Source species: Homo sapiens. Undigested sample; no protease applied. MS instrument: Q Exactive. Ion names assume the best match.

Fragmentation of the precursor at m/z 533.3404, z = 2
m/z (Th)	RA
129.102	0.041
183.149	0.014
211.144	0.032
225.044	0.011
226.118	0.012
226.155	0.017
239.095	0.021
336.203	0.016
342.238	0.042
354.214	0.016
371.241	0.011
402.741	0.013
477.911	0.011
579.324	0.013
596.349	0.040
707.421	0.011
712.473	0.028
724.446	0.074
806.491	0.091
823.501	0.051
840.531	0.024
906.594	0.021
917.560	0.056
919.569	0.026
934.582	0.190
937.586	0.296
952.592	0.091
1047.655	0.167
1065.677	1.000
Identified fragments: 226.155 = b2; 336.203 = b3-18; 342.238 = y3; 354.214 = b3; 371.241 = KNK internal; 402.741 = b7-17^2+; 579.324 = b5-17; 596.349 = b5; 707.421 = b6-17; 712.473 = y6; 724.446 = b6; 823.501 = y7-17; 840.531 = y7; 906.594 = a8; 917.560 = b8-17; 934.582 = b8; 937.586 = y8; 1065.677 = prec
Candidate: KPQKNKPLL
Confidence: secure
Next best: nothing close
Modifications: none; Chemical formula: C49H88N14O12; Matched intensity: 79%; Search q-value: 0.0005; Organism: Homo sapiens; Stretches of unproven order: K4-N5, P7-L8